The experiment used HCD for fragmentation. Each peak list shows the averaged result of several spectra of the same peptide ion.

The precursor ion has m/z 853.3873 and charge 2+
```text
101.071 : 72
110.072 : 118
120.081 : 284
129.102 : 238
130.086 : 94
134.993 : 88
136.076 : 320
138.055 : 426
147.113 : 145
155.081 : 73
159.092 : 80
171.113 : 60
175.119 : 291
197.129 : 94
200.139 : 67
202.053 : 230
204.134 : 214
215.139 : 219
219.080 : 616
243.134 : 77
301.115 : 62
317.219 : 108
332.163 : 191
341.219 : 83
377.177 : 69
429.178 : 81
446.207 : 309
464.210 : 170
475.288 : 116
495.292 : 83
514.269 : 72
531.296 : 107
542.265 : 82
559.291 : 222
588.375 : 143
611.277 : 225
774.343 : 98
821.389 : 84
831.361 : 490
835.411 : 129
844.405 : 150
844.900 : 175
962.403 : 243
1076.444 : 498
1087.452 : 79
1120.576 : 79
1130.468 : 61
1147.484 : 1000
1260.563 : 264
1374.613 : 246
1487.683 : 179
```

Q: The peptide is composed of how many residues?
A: Number of residues: 15.

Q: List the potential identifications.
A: AM[Oxidation]LNIANMGYFSSDR
Reliability: high

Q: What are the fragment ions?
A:
* 175.12 = y1
* 377.18 = y3
* 464.21 = y4
* 611.28 = y5
* 774.34 = y6
* 831.36 = y7
* 962.40 = y8
* 1076.44 = y9
* 1147.48 = y10
* 1260.56 = y11
* 1374.61 = y12
* 1487.68 = y13
* 219.08 = b2
* 332.16 = b3
* 446.21 = b4
* 559.29 = b5
* 155.08 = b2-CH4SO
* 429.18 = b4-NH3
* 495.29 = b5-CH4SO
* 542.27 = b5-NH3
* 531.30 = a5
* 821.39 = prec-CH4SO++
* 341.22 = internal-LNI
* 120.08 = imm. F
* 136.08 = imm. Y

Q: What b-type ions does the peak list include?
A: b2, b3, b4 and b5.

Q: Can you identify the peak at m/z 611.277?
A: m/z 611.277 is due to y5, that is, the last 5 residues (FSSDR), charge 1+.

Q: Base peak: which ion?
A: At m/z 1147.484 the ion is y10, which denotes the last 10 residues (ANMGYFSSDR), charge 1+.